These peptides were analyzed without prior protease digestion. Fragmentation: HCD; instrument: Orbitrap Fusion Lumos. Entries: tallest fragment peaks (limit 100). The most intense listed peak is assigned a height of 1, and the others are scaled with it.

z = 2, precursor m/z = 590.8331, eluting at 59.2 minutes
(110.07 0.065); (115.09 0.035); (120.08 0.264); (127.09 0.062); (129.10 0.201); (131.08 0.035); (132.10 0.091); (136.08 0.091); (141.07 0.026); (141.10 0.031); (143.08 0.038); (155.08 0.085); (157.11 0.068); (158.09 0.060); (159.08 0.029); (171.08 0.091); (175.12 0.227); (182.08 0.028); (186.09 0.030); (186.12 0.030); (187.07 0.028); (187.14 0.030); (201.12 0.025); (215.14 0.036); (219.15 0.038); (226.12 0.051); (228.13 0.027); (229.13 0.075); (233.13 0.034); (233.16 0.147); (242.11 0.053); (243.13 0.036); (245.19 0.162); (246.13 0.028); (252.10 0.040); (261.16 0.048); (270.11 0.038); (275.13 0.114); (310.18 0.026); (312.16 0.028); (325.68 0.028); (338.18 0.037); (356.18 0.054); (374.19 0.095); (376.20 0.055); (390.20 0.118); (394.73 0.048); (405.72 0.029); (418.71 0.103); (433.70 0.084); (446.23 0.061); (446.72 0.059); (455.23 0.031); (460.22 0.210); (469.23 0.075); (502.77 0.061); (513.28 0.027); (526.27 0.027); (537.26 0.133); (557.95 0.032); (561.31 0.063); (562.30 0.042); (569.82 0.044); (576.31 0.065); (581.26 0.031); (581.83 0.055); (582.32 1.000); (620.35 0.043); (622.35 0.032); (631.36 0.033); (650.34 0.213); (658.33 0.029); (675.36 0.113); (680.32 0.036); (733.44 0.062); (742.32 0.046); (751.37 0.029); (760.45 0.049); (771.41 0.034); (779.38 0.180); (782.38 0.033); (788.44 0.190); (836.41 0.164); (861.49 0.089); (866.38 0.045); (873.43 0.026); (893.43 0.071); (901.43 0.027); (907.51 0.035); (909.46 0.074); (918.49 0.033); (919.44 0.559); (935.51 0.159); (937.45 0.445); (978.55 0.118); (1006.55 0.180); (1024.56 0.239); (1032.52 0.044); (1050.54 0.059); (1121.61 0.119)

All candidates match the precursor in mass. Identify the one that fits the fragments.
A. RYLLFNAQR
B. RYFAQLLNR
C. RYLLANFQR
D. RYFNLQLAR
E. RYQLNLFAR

E
Matched fragment ions of the b and y series: 4 for A, 4 for B, 4 for C, 5 for D and 12 for E.

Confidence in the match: 0.99
Marked peaks:
120.08  immonium F
136.08  immonium Y
157.11  y1-H2O
158.09  y1-NH3
175.12  y1
229.13  y2-NH3
338.18  b5++
376.20  y3-NH3
394.73  b6++
561.31  b4
581.83  parent-H2O++
582.32  parent-NH3++
620.35  y5
658.33  b5-NH3
675.36  b5
733.44  y6
760.45  a6
788.44  b6
861.49  y7
907.51  a7
918.49  b7-NH3
935.51  b7
978.55  a8
1006.55  b8
1024.56  y8